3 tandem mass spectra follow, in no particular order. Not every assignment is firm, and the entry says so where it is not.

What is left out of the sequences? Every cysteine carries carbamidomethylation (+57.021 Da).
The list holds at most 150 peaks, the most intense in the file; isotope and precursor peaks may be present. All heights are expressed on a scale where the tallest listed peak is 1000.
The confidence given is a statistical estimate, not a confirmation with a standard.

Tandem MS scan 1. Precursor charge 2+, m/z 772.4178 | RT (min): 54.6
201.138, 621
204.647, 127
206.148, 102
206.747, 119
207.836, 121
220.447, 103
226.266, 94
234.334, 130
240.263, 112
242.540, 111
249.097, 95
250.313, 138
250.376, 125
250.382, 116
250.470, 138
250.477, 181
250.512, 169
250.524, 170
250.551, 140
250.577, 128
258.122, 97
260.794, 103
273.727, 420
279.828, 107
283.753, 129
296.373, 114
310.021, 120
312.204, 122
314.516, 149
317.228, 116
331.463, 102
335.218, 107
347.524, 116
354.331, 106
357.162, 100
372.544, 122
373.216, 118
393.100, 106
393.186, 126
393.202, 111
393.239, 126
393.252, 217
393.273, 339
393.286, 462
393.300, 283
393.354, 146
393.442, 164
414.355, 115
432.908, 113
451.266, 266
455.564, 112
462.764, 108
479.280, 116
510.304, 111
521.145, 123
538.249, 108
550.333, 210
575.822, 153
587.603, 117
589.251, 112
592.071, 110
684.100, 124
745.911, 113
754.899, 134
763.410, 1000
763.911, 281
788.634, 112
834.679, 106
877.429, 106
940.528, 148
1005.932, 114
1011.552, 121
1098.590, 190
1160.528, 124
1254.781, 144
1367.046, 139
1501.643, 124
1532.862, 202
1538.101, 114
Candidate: QFGLSAQYVVLYR
Chance of being right: 90%
Calculated mass: 1542.8195 Da
Peak annotations: 258.122 -> b2-H2O, 451.266 -> y3, 550.333 -> y4, 763.410 -> precursor-H2O^2+, 763.911 -> precursor-H2O^2+ isotope, 877.429 -> b8-H2O, 940.528 -> y7, 1011.552 -> y8, 1098.590 -> y9

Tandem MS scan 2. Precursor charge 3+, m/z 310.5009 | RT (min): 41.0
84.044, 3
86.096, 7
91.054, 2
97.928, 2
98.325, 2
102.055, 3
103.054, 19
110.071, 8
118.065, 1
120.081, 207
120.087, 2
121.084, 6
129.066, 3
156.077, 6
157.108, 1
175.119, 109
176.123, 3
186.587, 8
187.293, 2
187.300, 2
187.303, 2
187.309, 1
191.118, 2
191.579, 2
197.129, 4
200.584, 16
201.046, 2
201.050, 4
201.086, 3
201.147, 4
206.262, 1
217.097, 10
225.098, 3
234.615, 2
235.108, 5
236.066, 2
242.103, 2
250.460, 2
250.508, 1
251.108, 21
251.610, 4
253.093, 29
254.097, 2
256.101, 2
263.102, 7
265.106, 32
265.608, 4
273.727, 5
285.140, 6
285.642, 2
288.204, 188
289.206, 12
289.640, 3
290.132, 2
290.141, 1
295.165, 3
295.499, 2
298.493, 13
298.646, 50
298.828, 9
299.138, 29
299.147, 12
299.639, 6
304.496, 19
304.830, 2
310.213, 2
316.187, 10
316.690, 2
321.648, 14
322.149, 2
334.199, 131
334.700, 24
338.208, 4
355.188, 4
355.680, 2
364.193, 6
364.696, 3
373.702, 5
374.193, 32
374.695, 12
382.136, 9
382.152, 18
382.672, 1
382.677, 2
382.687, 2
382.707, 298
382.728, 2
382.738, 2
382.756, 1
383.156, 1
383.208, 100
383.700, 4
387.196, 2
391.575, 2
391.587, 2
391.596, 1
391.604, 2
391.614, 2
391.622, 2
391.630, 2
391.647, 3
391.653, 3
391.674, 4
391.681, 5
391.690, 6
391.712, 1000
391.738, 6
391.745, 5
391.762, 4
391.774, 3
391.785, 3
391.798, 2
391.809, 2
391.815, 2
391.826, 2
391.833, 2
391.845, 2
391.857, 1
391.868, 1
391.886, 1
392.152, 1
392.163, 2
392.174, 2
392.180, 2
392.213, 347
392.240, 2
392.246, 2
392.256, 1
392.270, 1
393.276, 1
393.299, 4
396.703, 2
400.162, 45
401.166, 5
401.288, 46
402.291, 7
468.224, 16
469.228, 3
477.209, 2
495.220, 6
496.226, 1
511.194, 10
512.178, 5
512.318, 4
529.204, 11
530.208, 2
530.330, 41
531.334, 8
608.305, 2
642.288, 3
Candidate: HFDEILR
Chance of being right: 80%
Peak annotations: 84.044 -> imm(E-H2O), 86.096 -> imm(L/I), 102.055 -> imm(E), 110.071 -> imm(H), 120.081 -> imm(F), 121.084 -> imm(F) isotope, 157.108 -> y1-H2O, 175.119 -> y1, 176.123 -> y1 isotope, 191.579 -> b3-H2O^2+, 200.584 -> b3^2+, 201.086 -> b3^2+ isotope, 201.147 -> y3^2+, 256.101 -> b4-H2O^2+, 265.106 -> b4^2+, 265.608 -> b4^2+ isotope, 288.204 -> y2, 289.206 -> y2 isotope, 304.496 -> precursor-H2O^3+, 304.830 -> precursor-H2O^3+ isotope, 321.648 -> b5^2+, 322.149 -> b5^2+ isotope, 382.152 -> b3-H2O, 400.162 -> b3, 401.166 -> b3 isotope, 401.288 -> y3, 402.291 -> y3 isotope, 511.194 -> b4-H2O, 512.318 -> y4-H2O, 529.204 -> b4, 530.208 -> b4 isotope, 530.330 -> y4, 531.334 -> y4 isotope, 642.288 -> b5

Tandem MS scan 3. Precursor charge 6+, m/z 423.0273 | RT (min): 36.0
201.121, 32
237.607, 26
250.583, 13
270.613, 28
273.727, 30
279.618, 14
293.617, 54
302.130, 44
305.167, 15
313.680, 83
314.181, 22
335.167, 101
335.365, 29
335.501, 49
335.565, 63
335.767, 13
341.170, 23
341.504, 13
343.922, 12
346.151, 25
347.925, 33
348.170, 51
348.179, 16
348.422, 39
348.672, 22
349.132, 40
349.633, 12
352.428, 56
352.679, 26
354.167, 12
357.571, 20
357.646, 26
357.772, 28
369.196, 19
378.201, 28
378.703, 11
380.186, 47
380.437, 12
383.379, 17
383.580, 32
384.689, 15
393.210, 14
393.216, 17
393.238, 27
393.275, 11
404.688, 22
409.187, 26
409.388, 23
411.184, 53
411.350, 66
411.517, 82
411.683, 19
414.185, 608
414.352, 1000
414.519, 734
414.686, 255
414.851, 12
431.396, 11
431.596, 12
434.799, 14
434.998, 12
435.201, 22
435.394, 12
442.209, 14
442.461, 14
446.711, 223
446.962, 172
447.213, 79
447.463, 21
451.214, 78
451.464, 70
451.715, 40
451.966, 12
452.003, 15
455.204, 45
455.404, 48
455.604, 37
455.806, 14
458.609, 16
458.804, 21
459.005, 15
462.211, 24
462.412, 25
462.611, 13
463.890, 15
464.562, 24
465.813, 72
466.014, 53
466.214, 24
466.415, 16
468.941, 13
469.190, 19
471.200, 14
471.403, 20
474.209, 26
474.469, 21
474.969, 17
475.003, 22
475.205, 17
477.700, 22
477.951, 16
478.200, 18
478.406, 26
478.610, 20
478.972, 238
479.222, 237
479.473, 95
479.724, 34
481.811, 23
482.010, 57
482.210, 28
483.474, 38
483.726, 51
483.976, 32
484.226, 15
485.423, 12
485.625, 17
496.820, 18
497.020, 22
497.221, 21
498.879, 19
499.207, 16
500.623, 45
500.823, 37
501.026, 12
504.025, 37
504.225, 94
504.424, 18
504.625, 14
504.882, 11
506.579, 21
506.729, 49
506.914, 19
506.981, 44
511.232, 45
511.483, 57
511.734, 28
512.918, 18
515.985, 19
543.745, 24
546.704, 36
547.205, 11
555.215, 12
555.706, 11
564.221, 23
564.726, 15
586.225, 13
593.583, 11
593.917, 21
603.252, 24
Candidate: [Gln->pyro-Glu]-QPHQEEEHEQKEEHEWHRK
Chance of being right: 90%
Calculated mass: 2532.1167 Da
Peak annotations: 237.607 -> b4^2+, 293.617 -> b5-NH3^2+, 302.130 -> b5^2+, 305.167 -> y4-NH3^2+, 313.680 -> y4^2+, 314.181 -> y4^2+ isotope, 341.170 -> y7^3+, 341.504 -> y7^3+ isotope, 346.151 -> b3, 357.646 -> b6-H2O^2+, 369.196 -> y5-H2O^2+, 378.201 -> y5^2+, 378.703 -> y5^2+ isotope, 474.209 -> b4, 504.882 -> b12^3+, 555.215 -> b9-H2O^2+, 555.706 -> b9-NH3^2+, 564.221 -> b9^2+, 564.726 -> b9^2+ isotope, 586.225 -> b5-NH3, 593.583 -> b14^3+, 593.917 -> b14^3+ isotope, 603.252 -> b5

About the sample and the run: Proteolysis: trypsin. Fragmentation: CID; instrument: LTQ Orbitrap.